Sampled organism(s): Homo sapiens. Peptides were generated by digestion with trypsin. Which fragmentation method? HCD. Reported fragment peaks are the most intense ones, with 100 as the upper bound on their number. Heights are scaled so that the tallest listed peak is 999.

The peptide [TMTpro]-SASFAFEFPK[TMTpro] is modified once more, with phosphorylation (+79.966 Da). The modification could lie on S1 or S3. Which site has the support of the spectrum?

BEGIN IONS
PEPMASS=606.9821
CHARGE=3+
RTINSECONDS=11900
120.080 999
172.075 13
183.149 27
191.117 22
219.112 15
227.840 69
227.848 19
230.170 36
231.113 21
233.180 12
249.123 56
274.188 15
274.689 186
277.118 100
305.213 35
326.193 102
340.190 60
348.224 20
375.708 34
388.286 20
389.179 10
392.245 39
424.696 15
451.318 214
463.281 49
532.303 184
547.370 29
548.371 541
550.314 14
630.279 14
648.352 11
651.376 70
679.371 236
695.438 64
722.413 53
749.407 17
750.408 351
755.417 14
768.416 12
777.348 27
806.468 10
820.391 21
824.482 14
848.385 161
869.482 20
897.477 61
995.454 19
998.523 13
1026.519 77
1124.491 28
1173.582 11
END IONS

It is S3, and not S1, that fits b1 at 392.245 and b2 at 463.281. Answer: S3 ([TMTpro]-SAS[Phospho]FAFEFPK[TMTpro]).

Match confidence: very high, 99%
Peak identities: {"120.080": "Imm-F", "191.117": "int FA-CO", "219.112": "int FA", "249.123": "int FE-CO", "274.689": "y2^2+", "277.118": "int FE", "305.213": "tag ion", "348.224": "y3^2+", "392.245": "b1", "451.318": "y1", "463.281": "b2", "532.303": "b3-H3PO4", "548.371": "y2", "630.279": "b3", "679.371": "b4-H3PO4", "695.438": "y3", "750.408": "b5-H3PO4", "777.348": "b4", "806.468": "y4-H2O", "820.391": "a5", "824.482": "y4", "848.385": "b5", "897.477": "b6-H3PO4", "995.454": "b6", "1026.519": "b7-H3PO4", "1124.491": "b7", "1173.582": "b8-H3PO4"}